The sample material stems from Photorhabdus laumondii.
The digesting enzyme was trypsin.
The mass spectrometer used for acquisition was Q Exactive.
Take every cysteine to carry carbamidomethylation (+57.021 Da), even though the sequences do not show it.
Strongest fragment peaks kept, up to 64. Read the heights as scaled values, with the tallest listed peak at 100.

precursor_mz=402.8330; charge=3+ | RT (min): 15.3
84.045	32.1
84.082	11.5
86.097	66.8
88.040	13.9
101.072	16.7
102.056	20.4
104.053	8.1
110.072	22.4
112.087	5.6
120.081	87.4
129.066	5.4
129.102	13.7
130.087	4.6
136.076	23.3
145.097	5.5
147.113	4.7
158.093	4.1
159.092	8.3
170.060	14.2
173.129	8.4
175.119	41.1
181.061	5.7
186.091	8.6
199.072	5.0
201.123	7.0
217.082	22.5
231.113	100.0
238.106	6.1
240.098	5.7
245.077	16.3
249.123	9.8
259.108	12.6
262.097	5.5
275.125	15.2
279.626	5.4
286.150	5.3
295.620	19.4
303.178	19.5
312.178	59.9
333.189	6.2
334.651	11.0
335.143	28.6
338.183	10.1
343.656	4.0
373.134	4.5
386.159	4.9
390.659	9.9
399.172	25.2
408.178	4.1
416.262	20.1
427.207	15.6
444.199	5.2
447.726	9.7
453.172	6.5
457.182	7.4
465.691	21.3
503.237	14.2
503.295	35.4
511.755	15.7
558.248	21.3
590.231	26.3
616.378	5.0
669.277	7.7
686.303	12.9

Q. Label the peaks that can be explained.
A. [(120.08, "F immonium"), (312.18, "y2+"), (175.12, "y1+"), (84.05, "E-H2O immonium"), (335.14, "y5-NH3++"), (399.17, "y6-H2O++"), (110.07, "H immonium"), (558.25, "y4+"), (465.69, "y7++"), (102.06, "a1+"), (101.07, "Q immonium"), (427.21, "y3+"), (88.04, "D immonium"), (686.30, "y5+"), (259.11, "b2-H2O+"), (334.65, "y5-H2O++"), (249.12, "a2+"), (104.05, "M immonium"), (669.28, "y5-NH3+"), (457.18, "y7-NH3++"), (112.09, "R-NH3 immonium"), (279.63, "y4++"), (373.13, "int. DEQ"), (158.09, "y1-NH3+"), (408.18, "y6++"), (343.66, "y5++")]

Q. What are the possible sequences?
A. EFDEQMDHR
Estimated confidence: 0.99
Likely interfering peptide: HHEADLSLQR/3 at m/z 402.54, with b2+ 275.13, y2+ 303.18, y3+ 416.26, y4+ 503.30, b5+ 590.23, y5+ 616.38